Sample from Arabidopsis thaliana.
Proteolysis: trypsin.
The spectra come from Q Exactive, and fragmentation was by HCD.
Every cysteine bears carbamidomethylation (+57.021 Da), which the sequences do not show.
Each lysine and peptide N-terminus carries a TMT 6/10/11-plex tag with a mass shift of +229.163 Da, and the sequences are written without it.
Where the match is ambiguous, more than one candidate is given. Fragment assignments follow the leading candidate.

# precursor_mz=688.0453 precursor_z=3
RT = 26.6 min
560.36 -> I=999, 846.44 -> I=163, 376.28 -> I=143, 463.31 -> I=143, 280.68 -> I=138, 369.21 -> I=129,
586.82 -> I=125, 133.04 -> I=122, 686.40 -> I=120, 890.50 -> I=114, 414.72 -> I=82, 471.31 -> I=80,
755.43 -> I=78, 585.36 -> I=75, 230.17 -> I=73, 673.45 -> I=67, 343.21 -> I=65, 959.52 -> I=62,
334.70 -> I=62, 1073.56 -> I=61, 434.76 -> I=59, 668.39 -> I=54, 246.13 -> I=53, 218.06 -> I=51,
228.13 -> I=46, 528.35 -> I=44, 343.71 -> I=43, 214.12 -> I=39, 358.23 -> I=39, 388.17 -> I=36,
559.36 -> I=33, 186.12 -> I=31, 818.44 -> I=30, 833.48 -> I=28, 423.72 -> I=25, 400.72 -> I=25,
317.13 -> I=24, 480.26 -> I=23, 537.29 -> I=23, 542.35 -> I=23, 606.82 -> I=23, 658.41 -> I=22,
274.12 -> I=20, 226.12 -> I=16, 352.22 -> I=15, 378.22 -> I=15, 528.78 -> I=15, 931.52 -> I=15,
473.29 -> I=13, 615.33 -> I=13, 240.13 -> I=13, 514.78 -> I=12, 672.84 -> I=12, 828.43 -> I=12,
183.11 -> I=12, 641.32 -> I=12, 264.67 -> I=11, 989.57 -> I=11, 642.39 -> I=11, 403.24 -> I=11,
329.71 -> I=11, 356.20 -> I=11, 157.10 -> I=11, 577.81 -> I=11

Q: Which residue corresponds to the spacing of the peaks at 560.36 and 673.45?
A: The gap amounts to 113.09; the matching residue is leucine or isoleucine (L/I) at residue mass 113.08.

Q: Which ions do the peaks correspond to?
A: imm(C(cam)) = 133.04 | int VG = 157.10 | int NV-CO = 186.12 | int NV = 214.12 | int GC = 218.06 | int LN = 228.13 | cleaved tag = 230.17 | int CL-CO = 246.13 | int CL = 274.12 | y3 2+ = 280.68 | int VGC = 317.13 | b2 = 358.23 | y1 = 376.28 | int CLN = 388.17 | y2 = 463.31 | b3 = 471.31 | y3-H2O = 542.35 | y3 = 560.36 | b5 = 585.36 | a6 = 658.41 | b6-H2O = 668.39 | y4 = 673.45 | b6 = 686.40 | a7 = 818.44 | b7-H2O = 828.43 | y5 = 833.48 | b7 = 846.44 | y6 = 890.50 | a8 = 931.52 | b8 = 959.52 | y7 = 989.57 | b9 = 1073.56

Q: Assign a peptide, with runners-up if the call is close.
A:
1. GALGGTCLNVGCIPSK, probability 0.99

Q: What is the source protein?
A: Dihydrolipoyl dehydrogenase 1, mitochondrial (LPD1, Q9M5K3), residues 76 to 91 (other genes whose proteins hold it: 2).

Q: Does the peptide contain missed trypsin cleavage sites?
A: None present.

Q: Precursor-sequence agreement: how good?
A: By calculation the m/z is 688.0445, which means an error of +1.2 ppm.

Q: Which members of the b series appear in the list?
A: b2, b3, b5, b6, b7, b8 and b9.